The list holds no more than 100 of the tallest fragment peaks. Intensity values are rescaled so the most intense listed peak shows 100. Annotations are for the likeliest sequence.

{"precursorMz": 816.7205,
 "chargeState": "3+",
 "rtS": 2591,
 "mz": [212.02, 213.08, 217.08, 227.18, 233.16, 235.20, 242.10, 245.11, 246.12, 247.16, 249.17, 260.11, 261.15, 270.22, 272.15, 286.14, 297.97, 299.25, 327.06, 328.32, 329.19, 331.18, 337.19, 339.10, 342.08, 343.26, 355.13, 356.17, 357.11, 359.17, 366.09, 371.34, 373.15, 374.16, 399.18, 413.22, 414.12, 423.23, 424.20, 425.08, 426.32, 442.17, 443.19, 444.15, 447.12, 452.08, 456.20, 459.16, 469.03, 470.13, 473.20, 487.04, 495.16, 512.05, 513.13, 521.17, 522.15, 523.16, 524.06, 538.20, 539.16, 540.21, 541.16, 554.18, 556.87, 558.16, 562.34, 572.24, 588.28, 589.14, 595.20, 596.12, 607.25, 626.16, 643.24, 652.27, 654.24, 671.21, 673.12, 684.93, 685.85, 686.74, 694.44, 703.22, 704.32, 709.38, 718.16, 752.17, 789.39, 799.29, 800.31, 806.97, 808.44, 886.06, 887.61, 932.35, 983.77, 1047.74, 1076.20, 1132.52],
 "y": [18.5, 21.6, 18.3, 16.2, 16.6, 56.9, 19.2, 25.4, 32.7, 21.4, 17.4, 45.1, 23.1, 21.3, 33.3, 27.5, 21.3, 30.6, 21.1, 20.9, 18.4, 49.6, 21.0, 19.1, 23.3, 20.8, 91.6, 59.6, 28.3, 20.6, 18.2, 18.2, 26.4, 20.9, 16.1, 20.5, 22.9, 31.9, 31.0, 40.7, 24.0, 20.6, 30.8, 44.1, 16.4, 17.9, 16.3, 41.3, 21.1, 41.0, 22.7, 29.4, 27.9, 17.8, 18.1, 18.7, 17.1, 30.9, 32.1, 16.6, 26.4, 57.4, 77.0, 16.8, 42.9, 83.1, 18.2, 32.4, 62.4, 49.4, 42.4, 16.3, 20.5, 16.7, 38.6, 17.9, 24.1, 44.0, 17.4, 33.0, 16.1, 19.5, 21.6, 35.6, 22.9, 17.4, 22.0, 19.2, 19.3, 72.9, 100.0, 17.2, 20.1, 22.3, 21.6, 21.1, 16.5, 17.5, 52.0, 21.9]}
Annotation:
260.11 → y2 +LK
423.23 → y3 +Y
538.20 → y4 +D
595.20 → y5 +G
1047.74 → y18^2
355.13 → b3 +GHC[Carbamidomethyl]
452.08 → b4 +P
643.24 → b11^2
242.10 → y2-H2O
327.06 → a3
521.17 → b9^2 or y4-NH3
596.12 → y5 isotope
Potential peptides:
1. GHC[Carbamidomethyl]PHMSHPDETIQLIGDYLK, very high, 98%
Modified residues: carbamidomethylation on C3
Molecular formula: C106H162N30O33S2
Share of listed intensity explained: 13%
Protein's organism: Bacillus subtilis
Neutral mass: 2447.140 Da

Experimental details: Organism of origin: Bacillus subtilis subsp. subtilis NCIB 3610 = ATCC 6051 = DSM 10. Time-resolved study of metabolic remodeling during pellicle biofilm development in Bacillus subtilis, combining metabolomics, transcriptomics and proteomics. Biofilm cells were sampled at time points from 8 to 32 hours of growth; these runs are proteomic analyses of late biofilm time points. Conditions of this sample: strain: NCIB 3610; material: pellicle biofilm cells; time: 28 h. Protease: trypsin. The spectra were recorded with HCD fragmentation. Fragment masses are of low resolution, good to about 0.5 m/z.